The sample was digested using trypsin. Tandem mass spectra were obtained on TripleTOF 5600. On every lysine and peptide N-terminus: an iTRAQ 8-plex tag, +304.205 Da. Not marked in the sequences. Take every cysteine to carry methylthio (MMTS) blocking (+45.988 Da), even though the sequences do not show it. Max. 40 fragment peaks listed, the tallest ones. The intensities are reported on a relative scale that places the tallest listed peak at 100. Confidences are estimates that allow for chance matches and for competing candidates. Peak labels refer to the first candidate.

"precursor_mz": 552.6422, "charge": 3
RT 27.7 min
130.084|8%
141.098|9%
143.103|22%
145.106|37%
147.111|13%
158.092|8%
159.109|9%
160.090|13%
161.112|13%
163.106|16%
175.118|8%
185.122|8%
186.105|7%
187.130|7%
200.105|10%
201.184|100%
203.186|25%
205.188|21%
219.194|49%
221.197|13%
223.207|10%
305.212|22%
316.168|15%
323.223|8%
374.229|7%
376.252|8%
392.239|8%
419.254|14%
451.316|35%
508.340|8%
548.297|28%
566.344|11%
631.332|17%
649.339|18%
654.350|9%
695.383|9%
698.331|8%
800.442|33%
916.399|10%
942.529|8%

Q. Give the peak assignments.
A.
tag ion	305.212
b1	419.254
y1	451.316
b2	548.297
y2	566.344
b3-H2O	631.332
b3	649.339
y3	695.383

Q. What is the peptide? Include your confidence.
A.
#1 NETIAQEDK	99%

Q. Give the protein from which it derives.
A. Nuclear pore complex protein Nup133 (NUP133, Q8WUM0), residues 510 to 518.

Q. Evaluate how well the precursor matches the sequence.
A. The error is +3.6 ppm relative to the theoretical m/z of 552.6402.

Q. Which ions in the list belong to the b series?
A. b1, b2 and b3.